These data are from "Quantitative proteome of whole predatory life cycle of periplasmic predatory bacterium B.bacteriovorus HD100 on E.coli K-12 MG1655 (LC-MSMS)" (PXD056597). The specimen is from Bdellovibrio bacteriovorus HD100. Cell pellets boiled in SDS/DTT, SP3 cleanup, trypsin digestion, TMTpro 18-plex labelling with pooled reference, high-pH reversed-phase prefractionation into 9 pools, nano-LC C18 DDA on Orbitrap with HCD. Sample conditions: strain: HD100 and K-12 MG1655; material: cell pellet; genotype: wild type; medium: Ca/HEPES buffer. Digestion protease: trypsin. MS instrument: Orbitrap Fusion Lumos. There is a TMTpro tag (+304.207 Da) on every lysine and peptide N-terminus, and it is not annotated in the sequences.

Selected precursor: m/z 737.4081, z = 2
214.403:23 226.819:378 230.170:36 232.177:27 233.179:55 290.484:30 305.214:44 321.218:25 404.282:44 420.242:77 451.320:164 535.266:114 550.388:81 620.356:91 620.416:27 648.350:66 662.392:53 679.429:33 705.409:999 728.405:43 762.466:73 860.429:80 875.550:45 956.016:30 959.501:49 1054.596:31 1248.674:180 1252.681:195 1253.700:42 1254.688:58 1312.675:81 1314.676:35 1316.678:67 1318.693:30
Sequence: DDIM[Oxidation]EVK (very strong, 99%)
Mods: oxidation on M4 | Molecular formula: C51[13C]14H110N10[15N]4O21S | Precursor mass error: -1.7 ppm | Explained intensity: 58% | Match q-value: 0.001 | Protein's organism: Bdellovibrio bacteriovorus | Observed mass: 1472.802 Da | Order not shown by the fragments: none
Assignments: intact tag (305.214), b1 (420.242), y1 (451.320), b2 (535.266), y2 (550.388), a3 (620.356), b3 (648.350), y3 (679.429), precursor-CH4SO^2 (705.409), precursor-H2O^2 (728.405), y4-CH4SO (762.466), b5-CH4SO (860.429), y5-CH4SO (875.550), b6-CH4SO (959.501)